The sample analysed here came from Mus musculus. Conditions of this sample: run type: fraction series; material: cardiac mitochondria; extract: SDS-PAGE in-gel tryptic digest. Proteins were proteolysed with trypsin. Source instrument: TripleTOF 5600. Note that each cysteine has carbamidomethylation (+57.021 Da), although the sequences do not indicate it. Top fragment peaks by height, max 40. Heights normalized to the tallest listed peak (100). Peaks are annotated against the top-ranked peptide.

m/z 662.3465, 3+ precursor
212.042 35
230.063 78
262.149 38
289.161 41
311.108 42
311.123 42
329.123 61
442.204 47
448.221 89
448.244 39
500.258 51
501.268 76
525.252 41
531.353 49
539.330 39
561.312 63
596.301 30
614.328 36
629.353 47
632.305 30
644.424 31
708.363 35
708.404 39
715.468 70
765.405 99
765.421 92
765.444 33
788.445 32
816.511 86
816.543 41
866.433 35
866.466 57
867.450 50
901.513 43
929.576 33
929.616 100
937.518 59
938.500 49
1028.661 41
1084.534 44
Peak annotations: y2+ +SR at 262.149, y3+ +W at 448.221, y4+ +I at 561.312, y6+ +GF at 765.405, y7+ +T at 866.466, y9+ +M(+15.99)A at 1084.534, b5+ at 501.268, b9+ at 901.513
Peptide call: LSTAQSTVLM(+15.99)ATGFIWSR, probability 90%
Mods: oxidation on M10
Chemical formula: C88H141N23O27S
Monoisotopic mass: 1984.0088 Da
Mass error: +4.5 ppm
Matched intensity: 25%
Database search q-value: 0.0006
From protein: Mitochondrial pyruvate carrier 2 (Mpc2, Q9D023)
Residues: 67-84
Taxon: Mus musculus
Order taken from the database: L1-Q5, S6-L9, M10-A11, G13-F14, S17-R18